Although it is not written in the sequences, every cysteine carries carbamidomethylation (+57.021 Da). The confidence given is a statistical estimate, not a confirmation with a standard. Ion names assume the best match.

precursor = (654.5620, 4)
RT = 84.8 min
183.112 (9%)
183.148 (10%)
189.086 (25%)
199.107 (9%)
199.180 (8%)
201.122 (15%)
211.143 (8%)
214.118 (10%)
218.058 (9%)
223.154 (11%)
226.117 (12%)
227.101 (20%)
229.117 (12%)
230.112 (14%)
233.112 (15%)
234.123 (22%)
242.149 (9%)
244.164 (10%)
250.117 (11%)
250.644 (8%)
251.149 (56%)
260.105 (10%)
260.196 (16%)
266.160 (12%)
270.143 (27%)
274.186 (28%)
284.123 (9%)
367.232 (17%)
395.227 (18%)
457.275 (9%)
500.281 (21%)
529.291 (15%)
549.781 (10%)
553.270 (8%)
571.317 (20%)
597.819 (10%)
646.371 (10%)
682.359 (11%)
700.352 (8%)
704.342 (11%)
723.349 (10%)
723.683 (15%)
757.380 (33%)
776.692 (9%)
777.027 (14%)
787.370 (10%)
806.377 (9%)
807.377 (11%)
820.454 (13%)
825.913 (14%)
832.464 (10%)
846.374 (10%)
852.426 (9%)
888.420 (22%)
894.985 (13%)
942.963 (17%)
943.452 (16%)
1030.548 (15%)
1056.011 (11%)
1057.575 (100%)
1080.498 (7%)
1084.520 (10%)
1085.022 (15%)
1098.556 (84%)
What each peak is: b2 (189.086); y4^2 (250.644); b3-H2O (270.143); y2 (274.186); GPE internal (284.123); y4 (500.281); y10^2 (549.781); y5 (571.317); y12^2 (682.359); y6 (700.352); y19^3 (704.342); y20^3 (723.349); y20^3 M+1 (723.683); y7 (757.380); y21^3 (776.692); y21^3 M+1 (777.027); y15^2 (825.913); y8 (888.420); y17^2 (942.963); y19^2 (1056.011); y20^2 (1084.520); y20^2 M+1 (1085.022); y10 (1098.556)
Best hit: STVCGPESFTADHKPLMGEAPEVR
Probability: 99%
Could also be: none found
Formula: C111H175N31O38S2 | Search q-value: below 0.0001 | Source protein: Sarcosine dehydrogenase, mitochondrial (SARDH, A0A671WXX2) | Location: 375-398 | Species: Sparus aurata

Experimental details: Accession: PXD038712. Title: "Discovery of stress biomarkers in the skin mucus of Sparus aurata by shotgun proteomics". The sample under study is from Sparus aurata. Recorded for this sample: material: skin mucus; treatment: hypoxia. Digestion of the proteins employed trypsin. Data acquired on Q Exactive.